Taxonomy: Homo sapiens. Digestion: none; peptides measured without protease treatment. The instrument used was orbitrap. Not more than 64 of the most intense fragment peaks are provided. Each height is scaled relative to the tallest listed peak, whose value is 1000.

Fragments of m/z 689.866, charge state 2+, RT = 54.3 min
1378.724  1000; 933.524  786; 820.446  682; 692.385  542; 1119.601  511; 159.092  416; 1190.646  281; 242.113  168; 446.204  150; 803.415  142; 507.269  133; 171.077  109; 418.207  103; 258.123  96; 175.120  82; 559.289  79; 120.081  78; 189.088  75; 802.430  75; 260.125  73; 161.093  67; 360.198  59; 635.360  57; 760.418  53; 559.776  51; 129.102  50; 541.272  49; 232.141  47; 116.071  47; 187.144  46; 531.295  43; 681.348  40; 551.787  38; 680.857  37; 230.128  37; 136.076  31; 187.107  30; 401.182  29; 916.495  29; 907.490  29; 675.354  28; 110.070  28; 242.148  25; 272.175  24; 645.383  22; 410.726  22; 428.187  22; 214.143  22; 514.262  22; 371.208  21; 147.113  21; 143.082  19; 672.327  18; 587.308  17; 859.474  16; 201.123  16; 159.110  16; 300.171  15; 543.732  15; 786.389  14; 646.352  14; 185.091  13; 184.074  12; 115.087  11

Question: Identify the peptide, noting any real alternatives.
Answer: STAWLQGKFQGR
Reliability: confident

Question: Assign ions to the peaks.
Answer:
ion	m/z
y1	175.12
y2	232.14
y3	360.20
y4	507.27
y5	635.36
y6	692.39
y7	820.45
y7++	410.73
y8	933.52
y9	1119.60
y10	1190.65
y11++	646.35
b2	189.09
b3	260.13
b4	446.20
b5	559.29
y6-NH3	675.35
y7-NH3	803.42
y8-NH3	916.50
y10-NH3++	587.31
b2-H2O	171.08
b3-H2O	242.11
b5-H2O	541.27
a2	161.09
a4	418.21
a5	531.30
precursor-H2O++	680.86
precursor-NH3++	681.35
precursor	1378.72
AW-CO internal	230.13
AW internal	258.12
WL-CO internal	272.18
WL internal	300.17
AWL internal	371.21
F immonium	120.08
W immonium	159.09

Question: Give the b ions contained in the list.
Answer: b2, b3, b4 and b5.

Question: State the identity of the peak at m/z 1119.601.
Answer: The signal at m/z 1119.601 is annotated y9: the last 9 residues (WLQGKFQGR), charge 1+.